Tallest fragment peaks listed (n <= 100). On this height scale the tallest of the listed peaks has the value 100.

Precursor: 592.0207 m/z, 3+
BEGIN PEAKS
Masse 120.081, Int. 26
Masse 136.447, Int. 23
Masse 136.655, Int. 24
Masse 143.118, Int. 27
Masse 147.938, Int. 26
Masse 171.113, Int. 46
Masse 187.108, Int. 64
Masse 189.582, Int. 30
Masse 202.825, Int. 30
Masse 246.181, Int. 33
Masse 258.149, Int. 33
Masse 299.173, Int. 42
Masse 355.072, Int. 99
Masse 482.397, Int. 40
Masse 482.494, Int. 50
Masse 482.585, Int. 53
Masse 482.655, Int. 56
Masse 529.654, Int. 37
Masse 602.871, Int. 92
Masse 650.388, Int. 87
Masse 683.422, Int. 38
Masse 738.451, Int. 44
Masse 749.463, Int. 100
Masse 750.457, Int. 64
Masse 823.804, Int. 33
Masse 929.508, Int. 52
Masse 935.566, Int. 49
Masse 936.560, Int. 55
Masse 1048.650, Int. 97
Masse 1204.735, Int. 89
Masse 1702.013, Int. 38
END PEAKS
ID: LGQASLGVIK(+58.01)VISGFVK
Posterior probability: 75%
Peaks accounted for:
- 246.181: y2
- 650.388: y6
- 749.463: y7
- 935.566: y8
- 1048.650: y9
- 1204.735: y11
- 602.871: y11++
- 738.451: y14++
- 171.113: b2
- 299.173: b3
- 143.118: a2
- 258.149: int SLG
- 120.081: imm. F

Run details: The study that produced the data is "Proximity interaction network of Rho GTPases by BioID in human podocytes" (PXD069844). Sample organism: Homo sapiens. Sample details: material: immortalized podocytes, streptavidin pulldown; treatment: BioID bait Cdc42; genotype: wild type. The digest was prepared with trypsin. Source instrument: Orbitrap Fusion.